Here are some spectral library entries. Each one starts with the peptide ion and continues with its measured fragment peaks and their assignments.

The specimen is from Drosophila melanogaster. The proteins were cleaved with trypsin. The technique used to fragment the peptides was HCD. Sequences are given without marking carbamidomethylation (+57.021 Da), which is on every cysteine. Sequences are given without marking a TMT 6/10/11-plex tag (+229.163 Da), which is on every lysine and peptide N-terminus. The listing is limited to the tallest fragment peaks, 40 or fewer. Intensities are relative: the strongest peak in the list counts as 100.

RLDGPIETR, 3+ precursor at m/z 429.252
[112.087,15%] = imm(R-NH3), [115.087,12%], [116.071,14%],
[147.113,9%], [155.082,14%] = int GP, [158.093,25%] = y(1)-NH3,
[175.119,50%] = y(1), [183.149,22%], [193.640,27%] = b(1)²⁺,
[206.660,14%], [230.170,21%] = whole tag, [236.184,15%],
[244.166,11%], [258.695,9%], [259.140,10%] = y(2)-NH3,
[262.151,9%], [271.703,45%], [276.167,59%] = y(2),
[307.695,100%] = b(3)²⁺, [336.206,26%] = b(4)²⁺, [368.213,10%],
[369.246,21%], [384.733,27%] = b(5)²⁺, [401.235,8%],
[405.210,23%] = y(3), [427.277,35%], [433.299,16%],
[441.275,14%] = b(6)²⁺, [442.324,8%], [482.330,12%] = b(2)-NH3,
[491.799,11%], [505.797,14%] = b(7)²⁺, [518.294,29%] = y(4),
[543.372,19%], [546.382,7%], [597.358,22%] = b(3)-NH3,
[614.415,10%], [615.348,13%] = y(5), [654.379,33%] = b(4)-NH3,
[672.369,34%] = y(6)
Confidence: very high, 99%

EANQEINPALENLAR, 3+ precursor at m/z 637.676
[101.071,14%] = imm(Q), [102.055,29%] = imm(E), [141.102,33%] = int PA-CO,
[158.093,21%] = y(1)-NH3, [169.097,52%] = int PA, [175.119,73%] = y(1),
[185.129,14%] = int AL, [195.076,17%], [197.129,15%],
[200.139,14%] = int IN-CO, [212.103,22%] = int NP, [226.082,30%] = int EN-H2O,
[228.134,22%] = int IN, [229.130,16%] = y(2)-NH3, [230.170,55%] = whole tag,
[241.082,16%], [243.134,19%] = int EI, [244.093,18%] = int EN,
[249.087,23%], [282.181,18%] = int PAL, [331.218,28%] = a(1),
[357.177,22%] = int EIN, [359.212,84%] = b(1), [402.255,19%] = a(2),
[411.223,18%] = int PALE, [412.239,23%] = b(2)-H2O, [430.250,80%] = b(2),
[473.283,37%] = y(4), [516.298,25%] = a(3), [544.293,100%] = b(3),
[561.320,57%], [602.326,22%] = y(5), [644.357,43%] = a(4),
[672.352,68%] = b(4), [715.409,30%] = y(6), [773.400,35%] = a(5),
[786.448,25%] = y(7), [801.395,61%] = b(5), [883.500,48%] = y(8),
[997.542,19%] = y(9)
Confidence: very high, 99%

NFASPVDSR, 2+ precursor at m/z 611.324
[112.087,7%] = imm(R-NH3), [115.087,5%], [116.071,5%],
[120.081,6%] = imm(F), [120.754,3%], [138.620,4%],
[158.093,14%] = y(1)-NH3, [167.056,8%], [169.134,12%] = int PV-CO,
[173.150,4%], [175.119,32%] = y(1), [176.160,5%],
[185.092,5%] = int SP, [188.160,7%], [197.129,6%] = int PV,
[212.859,4%], [212.872,6%], [212.878,9%],
[230.170,40%] = whole tag, [239.095,8%], [245.124,14%] = y(2)-NH3,
[262.151,100%] = y(2), [285.010,19%], [286.009,9%],
[299.062,10%], [300.061,8%], [312.155,10%] = int PVD,
[316.218,9%] = a(1), [344.213,25%] = b(1), [355.070,5%],
[356.070,8%], [376.276,3%], [463.287,11%] = a(2),
[473.329,5%], [491.282,17%] = b(2), [534.324,6%] = a(3),
[562.319,19%] = b(3), [621.356,4%] = a(4), [631.341,9%] = b(4)-H2O,
[649.351,16%] = b(4)
Confidence: very high, 99%